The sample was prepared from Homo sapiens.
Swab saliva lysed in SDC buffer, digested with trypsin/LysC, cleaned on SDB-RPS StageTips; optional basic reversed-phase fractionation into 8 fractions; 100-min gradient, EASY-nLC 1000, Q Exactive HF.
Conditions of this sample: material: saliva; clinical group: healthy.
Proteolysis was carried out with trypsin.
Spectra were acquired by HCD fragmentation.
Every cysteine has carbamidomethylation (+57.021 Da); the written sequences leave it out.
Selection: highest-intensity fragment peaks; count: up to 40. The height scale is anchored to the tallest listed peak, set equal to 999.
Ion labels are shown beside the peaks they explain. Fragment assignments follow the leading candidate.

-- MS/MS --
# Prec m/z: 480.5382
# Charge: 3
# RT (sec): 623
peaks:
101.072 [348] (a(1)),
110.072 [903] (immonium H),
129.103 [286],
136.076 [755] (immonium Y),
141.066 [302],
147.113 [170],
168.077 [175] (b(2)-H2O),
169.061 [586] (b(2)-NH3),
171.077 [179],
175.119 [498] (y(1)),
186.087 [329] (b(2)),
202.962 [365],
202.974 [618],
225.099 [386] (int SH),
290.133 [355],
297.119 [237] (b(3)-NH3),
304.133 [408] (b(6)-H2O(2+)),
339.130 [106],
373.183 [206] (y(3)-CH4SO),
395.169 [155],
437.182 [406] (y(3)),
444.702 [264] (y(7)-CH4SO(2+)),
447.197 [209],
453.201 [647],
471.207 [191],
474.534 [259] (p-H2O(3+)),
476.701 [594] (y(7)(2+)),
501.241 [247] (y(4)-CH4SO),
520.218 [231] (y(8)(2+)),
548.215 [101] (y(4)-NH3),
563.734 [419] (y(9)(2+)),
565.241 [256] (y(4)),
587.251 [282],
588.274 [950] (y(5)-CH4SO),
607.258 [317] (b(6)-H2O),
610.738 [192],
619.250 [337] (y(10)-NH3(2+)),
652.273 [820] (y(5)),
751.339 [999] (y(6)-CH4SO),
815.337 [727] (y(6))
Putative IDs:
- QGQSSHYSQM(ox)DR - 99%
Formula: C56H86N20O23S; Explained intensity: 74%; Bond coverage: 9 of 11; Order not shown by the fragments: Q1-G2, M10-D11